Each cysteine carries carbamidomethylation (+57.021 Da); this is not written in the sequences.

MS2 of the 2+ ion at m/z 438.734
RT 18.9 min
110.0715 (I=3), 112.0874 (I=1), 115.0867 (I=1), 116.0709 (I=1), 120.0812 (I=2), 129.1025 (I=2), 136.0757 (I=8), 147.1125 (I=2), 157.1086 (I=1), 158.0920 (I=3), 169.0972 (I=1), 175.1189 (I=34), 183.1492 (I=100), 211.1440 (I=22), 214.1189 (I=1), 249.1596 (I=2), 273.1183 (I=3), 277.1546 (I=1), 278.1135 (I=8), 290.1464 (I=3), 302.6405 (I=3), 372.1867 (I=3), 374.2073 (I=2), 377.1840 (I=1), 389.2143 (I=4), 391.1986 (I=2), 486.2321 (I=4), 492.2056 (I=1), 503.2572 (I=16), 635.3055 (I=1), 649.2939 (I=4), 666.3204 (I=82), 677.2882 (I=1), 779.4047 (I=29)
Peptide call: PIYNVDR (secure, 99%)
Elemental formula: C39H61N11O12
Calculated monoisotopic mass: 875.4501 Da
Backbone bonds with an ion: 6 of 6
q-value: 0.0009
Protein: glutamate synthase (ferredoxin) (LOC100827937, I1GRK9)
Position in protein: 1356-1362
Neutral mass: 875.453 Da
Peptide ends: one end was not made by the enzyme
Order not fixed by the main ion series: none
Identified fragments: 112.09 immonium R-NH3; 136.08 immonium Y; 157.11 y(1)-H2O; 158.09 y(1)-NH3; 175.12 y(1); 183.15 a(2); 211.14 b(2); 214.12 int NV; 249.16 int IY-CO; 273.12 y(2)-NH3; 277.15 int IY; 278.11 int YN; 290.15 y(2); 372.19 y(3)-NH3; 374.21 b(3); 377.18 int YNV; 389.21 y(3); 391.20 int IYN; 486.23 y(4)-NH3; 492.21 int YNVD; 503.26 y(4); 649.29 y(5)-NH3; 666.32 y(5); 779.40 y(6)

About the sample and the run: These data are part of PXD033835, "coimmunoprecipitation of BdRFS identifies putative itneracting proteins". The sample was prepared from Brachypodium distachyon. Recorded for this sample: material: leaf; health: healthy; extract: co-immunoprecipitation eluate, in-gel trypsin digest. Protease used: trypsin. The fragmentation method was HCD, and the measurements were made on Q Exactive HF.